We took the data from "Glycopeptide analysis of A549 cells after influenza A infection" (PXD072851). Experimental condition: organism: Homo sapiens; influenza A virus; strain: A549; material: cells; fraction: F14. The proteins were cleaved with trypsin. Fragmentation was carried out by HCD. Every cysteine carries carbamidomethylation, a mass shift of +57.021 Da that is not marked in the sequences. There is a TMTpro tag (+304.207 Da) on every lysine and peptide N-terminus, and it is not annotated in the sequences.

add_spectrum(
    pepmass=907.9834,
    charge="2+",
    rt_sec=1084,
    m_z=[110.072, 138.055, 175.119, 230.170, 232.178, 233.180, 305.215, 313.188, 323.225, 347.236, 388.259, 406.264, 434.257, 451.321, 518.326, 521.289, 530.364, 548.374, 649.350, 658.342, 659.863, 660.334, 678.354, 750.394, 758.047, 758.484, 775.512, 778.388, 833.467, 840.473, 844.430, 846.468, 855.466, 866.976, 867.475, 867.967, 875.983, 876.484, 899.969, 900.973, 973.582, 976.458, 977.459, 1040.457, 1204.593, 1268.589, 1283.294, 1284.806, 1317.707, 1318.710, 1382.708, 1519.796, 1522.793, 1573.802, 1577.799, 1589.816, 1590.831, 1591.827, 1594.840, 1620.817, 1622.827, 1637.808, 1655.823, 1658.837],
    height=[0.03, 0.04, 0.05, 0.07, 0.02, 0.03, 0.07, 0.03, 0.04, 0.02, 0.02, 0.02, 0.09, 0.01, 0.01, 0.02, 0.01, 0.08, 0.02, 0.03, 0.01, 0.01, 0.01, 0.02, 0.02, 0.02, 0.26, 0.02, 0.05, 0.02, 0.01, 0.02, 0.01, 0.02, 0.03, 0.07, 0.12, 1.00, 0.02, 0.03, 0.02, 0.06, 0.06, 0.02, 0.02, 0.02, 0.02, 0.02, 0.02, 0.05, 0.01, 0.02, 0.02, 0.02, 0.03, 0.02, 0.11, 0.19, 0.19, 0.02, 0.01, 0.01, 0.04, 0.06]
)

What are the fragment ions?
305.215 -> cleaved tag | 406.264 -> a1 | 434.257 -> b1 | 451.321 -> y1 | 521.289 -> b2 | 530.364 -> y2-H2O | 548.374 -> y2 | 649.350 -> b3 | 750.394 -> a4 | 758.484 -> y4-NH3 | 775.512 -> y4 | 778.388 -> b4 | 875.983 -> p-CH4SO^2+ | 973.582 -> y6-CH4SO | 976.458 -> b6-CH4SO | 977.459 -> b6-CH4SO iso1 | 1040.457 -> b6 | 1317.707 -> y9-CH4SO

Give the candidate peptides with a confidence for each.
1. ESQEM[+15.9949]DARPK [very strong, 99%]